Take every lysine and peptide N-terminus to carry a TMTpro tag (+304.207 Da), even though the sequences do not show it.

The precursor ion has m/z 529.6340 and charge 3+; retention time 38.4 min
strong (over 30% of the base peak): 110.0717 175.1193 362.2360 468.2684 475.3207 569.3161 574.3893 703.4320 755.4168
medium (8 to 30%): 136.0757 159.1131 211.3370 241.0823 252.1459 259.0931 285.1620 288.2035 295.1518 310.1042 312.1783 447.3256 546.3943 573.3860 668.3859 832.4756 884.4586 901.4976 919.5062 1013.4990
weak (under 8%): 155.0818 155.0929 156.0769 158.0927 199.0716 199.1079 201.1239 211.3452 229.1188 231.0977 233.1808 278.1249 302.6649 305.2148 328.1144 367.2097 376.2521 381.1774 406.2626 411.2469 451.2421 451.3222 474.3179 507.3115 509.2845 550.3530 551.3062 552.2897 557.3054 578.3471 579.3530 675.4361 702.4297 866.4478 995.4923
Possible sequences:
#1 GIVEESVTGVHR [secure]
Molecular formula: C62[13C]7H116N18[15N]2O22; Monoisotopic mass: 1585.8749 Da; Precursor error: +3.3 ppm; Bond coverage: 11 of 11; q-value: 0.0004; Measured neutral mass: 1585.880 Da; Order not fixed by the main ion series: none
Ion assignments:
475.32  b2
569.32  y5
574.39  b3
703.43  b4
175.12  y1
468.27  y4
755.42  y7
362.24  b1
110.07  immonium H
668.39  y6
447.33  a2
901.50  b6-H2O
832.48  b5
884.46  y8
295.15  y2-NH3
312.18  y2
259.09  int. EE
1013.50  y9
919.51  b6
241.08  int. EE-H2O
285.16  y5++
546.39  a3
411.25  y3
552.29  y5-NH3
158.09  y1-NH3
675.44  a4
451.24  y4-NH3
866.45  y8-H2O
305.21  whole tag
229.12  int. VE
201.12  int. VT
995.49  y9-H2O
551.31  y5-H2O
231.10  int. EE-CO

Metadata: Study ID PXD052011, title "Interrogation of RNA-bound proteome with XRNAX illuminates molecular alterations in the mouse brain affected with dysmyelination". The sample material stems from Mus musculus. The peptides come from proteins digested with trypsin. Fragmentation was carried out by HCD, with Q Exactive HF-X as the instrument.